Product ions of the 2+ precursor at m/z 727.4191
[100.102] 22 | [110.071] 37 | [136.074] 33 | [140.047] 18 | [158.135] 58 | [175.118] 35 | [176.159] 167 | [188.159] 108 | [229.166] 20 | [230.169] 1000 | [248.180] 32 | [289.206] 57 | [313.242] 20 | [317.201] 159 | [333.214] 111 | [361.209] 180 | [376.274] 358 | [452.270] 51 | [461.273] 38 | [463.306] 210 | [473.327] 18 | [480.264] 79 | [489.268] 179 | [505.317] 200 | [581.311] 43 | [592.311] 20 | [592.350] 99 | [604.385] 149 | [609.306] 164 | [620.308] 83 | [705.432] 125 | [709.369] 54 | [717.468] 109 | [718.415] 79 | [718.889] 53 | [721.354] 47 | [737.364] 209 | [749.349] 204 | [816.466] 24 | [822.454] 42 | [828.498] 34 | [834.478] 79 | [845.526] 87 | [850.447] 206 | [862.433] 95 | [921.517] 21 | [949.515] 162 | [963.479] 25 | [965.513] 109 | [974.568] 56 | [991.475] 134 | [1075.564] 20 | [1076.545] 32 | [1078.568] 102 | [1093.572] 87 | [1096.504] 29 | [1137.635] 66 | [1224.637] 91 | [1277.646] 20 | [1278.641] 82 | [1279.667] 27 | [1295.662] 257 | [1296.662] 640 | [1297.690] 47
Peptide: (+229.16)-SYEQLVEK(+229.16)
Assignment confidence: confident
Mods: a TMT 6/10/11-plex tag on the N-terminus and a TMT 6/10/11-plex tag on K8 | Elemental formula: C60[13C]8H110N12[15N]2O20 | Precursor mass error: +0.5 ppm | Matched intensity: 49% | Cleavages seen: 7 of 7 | Source protein: HECT-type E3 ubiquitin transferase (NEMVEDRAFT_v1g81671, A7RHD5) | Location: 343-350 | Precursor neutral mass: 1452.824 Da | Residues whose order the peaks leave open: none
Annotated peaks: immonium Y = 136.074, whole tag = 230.169, a1 = 289.206, b1 = 317.201, y1 = 376.274, a2 = 452.270, b2 = 480.264, y2 = 505.317, a3 = 581.311, y3 = 604.385, b3 = 609.306, a4 = 709.369, y4 = 717.468, parent-H2O(2+) = 718.415, b4 = 737.364, a5 = 822.454, y5-NH3 = 828.498, y5 = 845.526, b5 = 850.447, a6 = 921.517, b6 = 949.515, y6 = 974.568, b7 = 1078.568, y7 = 1137.635

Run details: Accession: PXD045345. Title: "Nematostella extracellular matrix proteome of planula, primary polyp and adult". Organism(s): Nematostella vectensis. Sample conditions: material: decellularized mesoglea (extracellular matrix). enzyme=trypsin. The instrument in this experiment was Q Exactive.